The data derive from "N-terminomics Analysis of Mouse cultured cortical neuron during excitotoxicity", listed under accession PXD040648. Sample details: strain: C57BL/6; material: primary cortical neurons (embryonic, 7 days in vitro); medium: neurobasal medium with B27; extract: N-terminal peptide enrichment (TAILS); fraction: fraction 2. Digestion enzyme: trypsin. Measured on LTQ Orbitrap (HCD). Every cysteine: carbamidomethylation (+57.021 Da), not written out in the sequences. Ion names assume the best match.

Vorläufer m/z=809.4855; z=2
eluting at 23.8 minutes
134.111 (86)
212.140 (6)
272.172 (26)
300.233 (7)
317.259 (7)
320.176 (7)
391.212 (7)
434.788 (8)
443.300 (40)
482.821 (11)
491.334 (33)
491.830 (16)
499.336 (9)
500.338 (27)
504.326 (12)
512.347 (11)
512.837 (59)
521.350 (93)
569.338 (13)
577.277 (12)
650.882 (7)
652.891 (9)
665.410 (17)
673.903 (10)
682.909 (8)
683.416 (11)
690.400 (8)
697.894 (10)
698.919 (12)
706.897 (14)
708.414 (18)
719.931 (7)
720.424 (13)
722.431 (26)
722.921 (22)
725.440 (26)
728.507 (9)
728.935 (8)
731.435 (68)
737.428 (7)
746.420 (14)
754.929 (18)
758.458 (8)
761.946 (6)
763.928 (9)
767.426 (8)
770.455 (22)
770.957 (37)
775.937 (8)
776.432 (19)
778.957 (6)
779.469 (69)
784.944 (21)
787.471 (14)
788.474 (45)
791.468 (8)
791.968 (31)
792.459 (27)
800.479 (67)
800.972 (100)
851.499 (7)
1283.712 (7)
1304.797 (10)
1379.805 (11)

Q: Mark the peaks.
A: 272.172 = y2, 725.440 = y6, 521.350 = y8++, 728.935 = y13++, 320.176 = b3, 391.212 = b4, 577.277 = b6, 737.428 = b7, 673.903 = b12++, 722.431 = b13++, 708.414 = y6-NH3, 512.347 = y8-H2O++, 512.837 = y8-NH3++, 719.931 = y13-H2O++, 720.424 = y13-NH3++, 134.111 = a1, 800.479 = p-H2O++, 800.972 = p-NH3++, 317.259 = int(K(me2+4)R)

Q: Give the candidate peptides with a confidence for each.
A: (me2+4)-ESAAADK(me2+4)RPTVRPR
Reliability: high

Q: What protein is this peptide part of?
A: NADH dehydrogenase [ubiquinone] iron-sulfur protein 3, mitochondrial (Ndufs3, Q9DCT2), residues 36 to 49.